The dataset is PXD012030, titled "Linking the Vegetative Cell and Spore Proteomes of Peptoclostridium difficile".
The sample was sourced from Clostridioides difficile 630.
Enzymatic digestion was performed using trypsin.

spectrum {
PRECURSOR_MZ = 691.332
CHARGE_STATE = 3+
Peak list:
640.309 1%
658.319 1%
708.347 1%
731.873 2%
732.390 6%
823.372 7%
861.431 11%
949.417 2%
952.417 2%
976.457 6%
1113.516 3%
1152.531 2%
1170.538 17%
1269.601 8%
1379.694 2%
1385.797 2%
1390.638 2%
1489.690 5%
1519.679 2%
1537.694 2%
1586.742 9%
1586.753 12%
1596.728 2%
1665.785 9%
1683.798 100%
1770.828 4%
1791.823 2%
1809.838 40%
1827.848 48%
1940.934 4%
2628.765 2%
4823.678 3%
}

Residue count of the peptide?
It contains 20 residues.

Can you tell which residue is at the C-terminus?
Residue: lysine (K).

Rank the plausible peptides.
- MIGSPPGYVGHDEGGQLTEK (near certain)

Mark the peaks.
732.39 (y7), 861.43 (y8), 976.46 (y9), 1113.52 (y10), 1170.54 (y11), 1269.60 (y12), 1489.69 (y14), 1586.74 (y15), 1683.80 (y16), 1770.83 (y17), 1827.85 (y18), 1940.93 (y19), 640.31 (b7), 1152.53 (y11-H2O), 1665.79 (y16-H2O), 1809.84 (y18-H2O)